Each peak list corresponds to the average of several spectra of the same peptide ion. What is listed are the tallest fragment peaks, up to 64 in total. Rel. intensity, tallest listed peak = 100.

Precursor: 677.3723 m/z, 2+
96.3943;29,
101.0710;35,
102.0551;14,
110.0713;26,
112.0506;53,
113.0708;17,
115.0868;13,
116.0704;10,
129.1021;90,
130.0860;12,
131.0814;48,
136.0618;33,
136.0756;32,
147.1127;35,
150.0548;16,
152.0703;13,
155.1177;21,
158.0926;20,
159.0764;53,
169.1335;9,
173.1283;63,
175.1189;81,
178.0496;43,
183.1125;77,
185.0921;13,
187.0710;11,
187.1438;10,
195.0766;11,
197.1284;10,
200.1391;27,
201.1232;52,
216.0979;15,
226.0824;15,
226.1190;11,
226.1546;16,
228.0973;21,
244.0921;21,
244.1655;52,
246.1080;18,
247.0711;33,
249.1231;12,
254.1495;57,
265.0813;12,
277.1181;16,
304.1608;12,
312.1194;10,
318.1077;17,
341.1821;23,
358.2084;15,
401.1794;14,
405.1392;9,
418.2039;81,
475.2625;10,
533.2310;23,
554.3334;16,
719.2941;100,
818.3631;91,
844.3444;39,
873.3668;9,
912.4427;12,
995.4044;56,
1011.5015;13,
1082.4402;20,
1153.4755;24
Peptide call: KTIVDENPVNPK
ID confidence: 90%
PTMs: none; Molecular formula: C59H100N16O20; Calculated mass: 1352.7300 Da; Backbone bonds with an ion: 6 of 11; Residues the ladder does not order: K1-I3, D5-N7, P8-V9
Marked peaks:
96.3943;29 none,
101.0710;35 none,
102.0551;14 immonium E,
110.0713;26 none,
112.0506;53 none,
113.0708;17 none,
115.0868;13 none,
116.0704;10 none,
129.1021;90 y_1-18,
130.0860;12 y_1-17,
131.0814;48 none,
136.0618;33 none,
136.0756;32 none,
147.1127;35 y_1,
150.0548;16 none,
152.0703;13 none,
155.1177;21 none,
158.0926;20 none,
159.0764;53 none,
169.1335;9 none,
173.1283;63 none,
175.1189;81 none,
178.0496;43 none,
183.1125;77 none,
185.0921;13 none,
187.0710;11 none,
187.1438;10 none,
195.0766;11 none,
197.1284;10 none,
200.1391;27 none,
201.1232;52 none,
216.0979;15 none,
226.0824;15 none,
226.1190;11 none,
226.1546;16 y_2-18,
228.0973;21 none,
244.0921;21 none,
244.1655;52 y_2,
246.1080;18 none,
247.0711;33 none,
249.1231;12 none,
254.1495;57 none,
265.0813;12 none,
277.1181;16 none,
304.1608;12 none,
312.1194;10 none,
318.1077;17 none,
341.1821;23 y_3-17,
358.2084;15 y_3,
401.1794;14 none,
405.1392;9 none,
418.2039;81 none,
475.2625;10 none,
533.2310;23 none,
554.3334;16 y_5,
719.2941;100 none,
818.3631;91 none,
844.3444;39 none,
873.3668;9 none,
912.4427;12 y_8,
995.4044;56 none,
1011.5015;13 y_9,
1082.4402;20 none,
1153.4755;24 none

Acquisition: Species: Escherichia coli. Fragmentation used: HCD.